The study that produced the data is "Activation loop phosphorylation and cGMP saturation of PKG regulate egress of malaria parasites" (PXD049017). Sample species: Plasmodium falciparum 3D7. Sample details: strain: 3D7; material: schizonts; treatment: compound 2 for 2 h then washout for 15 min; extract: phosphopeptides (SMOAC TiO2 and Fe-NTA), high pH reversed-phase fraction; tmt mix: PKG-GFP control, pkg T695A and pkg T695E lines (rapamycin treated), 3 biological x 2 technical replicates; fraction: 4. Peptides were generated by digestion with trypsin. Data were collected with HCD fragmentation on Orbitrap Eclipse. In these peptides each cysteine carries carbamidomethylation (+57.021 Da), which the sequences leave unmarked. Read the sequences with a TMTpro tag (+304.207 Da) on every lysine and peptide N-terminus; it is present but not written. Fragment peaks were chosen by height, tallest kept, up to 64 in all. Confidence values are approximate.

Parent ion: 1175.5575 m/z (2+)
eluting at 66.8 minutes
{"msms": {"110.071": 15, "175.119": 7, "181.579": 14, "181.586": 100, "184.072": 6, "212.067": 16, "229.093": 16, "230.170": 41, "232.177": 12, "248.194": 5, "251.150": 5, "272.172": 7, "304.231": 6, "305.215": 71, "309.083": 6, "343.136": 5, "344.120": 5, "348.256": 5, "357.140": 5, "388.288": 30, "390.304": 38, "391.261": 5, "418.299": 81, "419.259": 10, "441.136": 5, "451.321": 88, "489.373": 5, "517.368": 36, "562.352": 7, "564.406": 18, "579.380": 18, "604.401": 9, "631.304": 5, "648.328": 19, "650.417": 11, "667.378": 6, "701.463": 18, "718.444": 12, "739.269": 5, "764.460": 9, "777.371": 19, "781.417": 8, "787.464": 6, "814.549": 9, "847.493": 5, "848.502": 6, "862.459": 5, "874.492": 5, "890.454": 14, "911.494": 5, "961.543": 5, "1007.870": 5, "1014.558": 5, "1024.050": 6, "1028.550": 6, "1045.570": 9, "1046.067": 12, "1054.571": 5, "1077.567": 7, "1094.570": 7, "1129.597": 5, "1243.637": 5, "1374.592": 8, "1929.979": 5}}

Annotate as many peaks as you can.
y(1) +K	451.321
y(2) +I	564.406
y(3) +H	701.463
y(4) +I	814.549
b(1) +N	419.259
b(3) +ND	648.328
b(4) +E	777.371
b(5) +I	890.454
b(3)-NH3	631.304
a(1)	391.261
a(5)	862.459
immonium H	110.071
intact tag	305.215

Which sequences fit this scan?
NNDEIGS(ph)CM(ox)DIHIK
Posterior probability: 99%

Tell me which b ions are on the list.
b1, b3, b4 and b5.